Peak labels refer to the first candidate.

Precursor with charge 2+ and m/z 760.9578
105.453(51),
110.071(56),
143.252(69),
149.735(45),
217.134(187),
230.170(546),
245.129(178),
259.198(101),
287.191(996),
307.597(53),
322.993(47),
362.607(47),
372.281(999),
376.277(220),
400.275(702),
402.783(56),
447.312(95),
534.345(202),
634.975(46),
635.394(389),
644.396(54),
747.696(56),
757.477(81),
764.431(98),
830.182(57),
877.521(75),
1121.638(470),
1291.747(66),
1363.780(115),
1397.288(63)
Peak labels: {"217.134": "internal-PF-CO", "230.170": "tag ion", "245.129": "internal-PF", "259.198": "a1", "287.191": "b1", "372.281": "a2", "376.277": "y1", "400.275": "b2", "447.312": "y2", "534.345": "y3", "635.394": "y4", "644.396": "b4", "757.477": "b5", "764.431": "y5", "877.521": "y6", "1121.638": "y8"}
Peptide: (tmt)-GIPFLETSAK(tmt)
Chance of being right: 95%
Runners-up: (tmt)-GIPFIETSAK(tmt) (confidence 5%)
The I/L forms fit the peaks equally well.
PTMs: a TMT 6/10/11-plex tag on the N-terminus and a TMT 6/10/11-plex tag on K10
Molecular formula: C65[13C]8H119N13[15N]2O19
Monoisotopic mass: 1519.9016 Da
Error: -0.3 ppm
Matched intensity: 87%
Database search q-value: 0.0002
Neutral mass: 1519.901 Da

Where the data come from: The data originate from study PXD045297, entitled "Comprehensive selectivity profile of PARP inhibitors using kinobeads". Species: Homo sapiens. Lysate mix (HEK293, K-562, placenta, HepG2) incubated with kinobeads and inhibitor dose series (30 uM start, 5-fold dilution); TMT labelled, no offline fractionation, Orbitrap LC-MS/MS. Recorded for this sample: material: lysate mix of HEK293, K-562, HepG2 cells and placenta; method: kinobeads pull-down, TMT labelled. The protein sample was treated with trypsin for digestion.